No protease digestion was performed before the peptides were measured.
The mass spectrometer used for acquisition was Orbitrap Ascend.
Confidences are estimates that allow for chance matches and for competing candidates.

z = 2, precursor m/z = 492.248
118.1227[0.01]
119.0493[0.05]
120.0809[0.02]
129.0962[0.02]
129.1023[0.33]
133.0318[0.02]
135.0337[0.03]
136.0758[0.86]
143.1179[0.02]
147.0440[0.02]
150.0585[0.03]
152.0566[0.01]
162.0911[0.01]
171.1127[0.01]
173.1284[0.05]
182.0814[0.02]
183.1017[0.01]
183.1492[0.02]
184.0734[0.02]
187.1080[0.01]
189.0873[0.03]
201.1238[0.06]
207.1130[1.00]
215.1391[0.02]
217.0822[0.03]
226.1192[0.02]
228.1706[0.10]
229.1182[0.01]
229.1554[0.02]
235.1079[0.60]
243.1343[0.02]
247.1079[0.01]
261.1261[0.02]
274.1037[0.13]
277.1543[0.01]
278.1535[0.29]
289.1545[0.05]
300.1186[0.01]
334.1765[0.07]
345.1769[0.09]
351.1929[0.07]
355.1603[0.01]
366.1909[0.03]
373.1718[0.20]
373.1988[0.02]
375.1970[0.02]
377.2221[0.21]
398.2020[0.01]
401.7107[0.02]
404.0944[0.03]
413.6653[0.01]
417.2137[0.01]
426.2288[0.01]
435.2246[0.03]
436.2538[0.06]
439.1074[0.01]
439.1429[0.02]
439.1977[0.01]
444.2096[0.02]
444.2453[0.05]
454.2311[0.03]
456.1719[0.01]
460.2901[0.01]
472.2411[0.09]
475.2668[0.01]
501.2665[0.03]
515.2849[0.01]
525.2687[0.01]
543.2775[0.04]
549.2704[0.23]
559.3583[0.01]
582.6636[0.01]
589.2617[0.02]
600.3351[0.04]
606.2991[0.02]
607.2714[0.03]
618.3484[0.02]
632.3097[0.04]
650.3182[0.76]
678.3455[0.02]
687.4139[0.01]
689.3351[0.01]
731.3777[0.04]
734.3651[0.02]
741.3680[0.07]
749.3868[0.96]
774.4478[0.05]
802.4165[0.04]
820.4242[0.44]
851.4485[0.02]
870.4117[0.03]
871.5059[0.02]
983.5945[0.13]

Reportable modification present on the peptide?
No, none.

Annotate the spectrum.
207.1130 a(2), 749.3868 y(7), 136.0758 immonium Y, 650.3182 y(6), 235.1079 b(2), 820.4242 y(8), 278.1535 y(2), 549.2704 y(5), 377.2221 y(3), 373.1718 VTGD internal, 274.1037 TGD internal, 228.1706 VK internal, 334.1765 b(3), 201.1238 VT internal, 173.1284 VT-CO internal, 731.3777 y(7)-H2O, 632.3097 y(6)-H2O, 802.4165 y(8)-H2O, 366.1909 y(7)-H2O++, 607.2714 b(6), 150.0585 y(1), 435.2246 b(4), 261.1261 y(2)-NH3, 375.1970 y(7)++, 401.7107 y(8)-H2O++, 143.1179 AV-CO internal, 589.2617 b(6)-H2O, 417.2137 b(4)-H2O, 171.1127 AV internal

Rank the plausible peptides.
YAVTGDVKM
How sure: 99%

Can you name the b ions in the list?
b2, b3, b4 and b6.

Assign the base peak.
The peak at m/z 207.1130 is the ion a(2), which here means the first 2 residues (YA), charge 1+, minus CO.

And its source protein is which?
Nuclear factor NF-kappa-B p105 subunit (NFKB1, P19838), residues 519 to 527.

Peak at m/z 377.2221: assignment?
The ion observed at m/z 377.2221 is y(3). It represents the last 3 residues (VKM), charge 1+.